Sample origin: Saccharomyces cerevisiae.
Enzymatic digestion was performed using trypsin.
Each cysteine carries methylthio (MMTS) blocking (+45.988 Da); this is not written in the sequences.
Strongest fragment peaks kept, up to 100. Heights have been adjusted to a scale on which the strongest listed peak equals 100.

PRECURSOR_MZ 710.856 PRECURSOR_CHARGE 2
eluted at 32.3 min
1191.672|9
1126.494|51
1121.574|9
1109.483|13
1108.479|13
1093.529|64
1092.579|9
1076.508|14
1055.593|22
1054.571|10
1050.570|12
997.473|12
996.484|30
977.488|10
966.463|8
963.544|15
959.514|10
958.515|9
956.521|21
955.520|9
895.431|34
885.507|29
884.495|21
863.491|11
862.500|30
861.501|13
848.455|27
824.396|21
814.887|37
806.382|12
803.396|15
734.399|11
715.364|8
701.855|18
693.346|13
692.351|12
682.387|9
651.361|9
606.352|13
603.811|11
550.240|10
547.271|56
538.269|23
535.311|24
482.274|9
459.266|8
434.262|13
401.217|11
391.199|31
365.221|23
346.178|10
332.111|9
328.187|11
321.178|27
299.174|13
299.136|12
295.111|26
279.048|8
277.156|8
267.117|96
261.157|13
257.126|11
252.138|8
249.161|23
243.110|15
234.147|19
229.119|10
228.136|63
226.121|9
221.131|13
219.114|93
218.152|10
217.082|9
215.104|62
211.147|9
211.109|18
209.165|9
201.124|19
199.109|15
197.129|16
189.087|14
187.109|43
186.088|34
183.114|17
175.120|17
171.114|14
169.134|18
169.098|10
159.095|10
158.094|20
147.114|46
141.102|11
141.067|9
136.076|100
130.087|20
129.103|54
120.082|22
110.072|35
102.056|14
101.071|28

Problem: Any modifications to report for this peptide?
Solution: No reportable modification.

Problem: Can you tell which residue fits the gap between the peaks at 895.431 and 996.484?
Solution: gap=101.053; residue=threonine (T); residue mass=101.048

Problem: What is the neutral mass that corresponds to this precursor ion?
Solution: It comes to 1419.697 Da, via (m/z − 1.00728) × 2.

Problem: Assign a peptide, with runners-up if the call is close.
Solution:
1. DVLPTANTNNFSK | confident, 99%

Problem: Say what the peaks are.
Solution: y10 at 1093.529 | b2 at 215.104 | y10++ at 547.271 | y1-H2O at 129.103 | y1 at 147.114 | a2 at 187.109 | y8 at 895.431 | y9 at 996.484 | y10-H2O++ at 538.269 | F immonium at 120.082 | y7 at 824.396 | y1-NH3 at 130.087 | y2 at 234.147 | precursor-H2O++ at 701.855 | y10-NH3 at 1076.508 | y7-H2O at 806.382 | y11++ at 603.811 | b3 at 328.187

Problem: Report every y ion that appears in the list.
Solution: y1, y2, y7, y8, y9, y10 and y11.

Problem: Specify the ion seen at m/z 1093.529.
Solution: The peak at m/z 1093.529 is the ion y10, which here means the last 10 residues (PTANTNNFSK), charge 1+.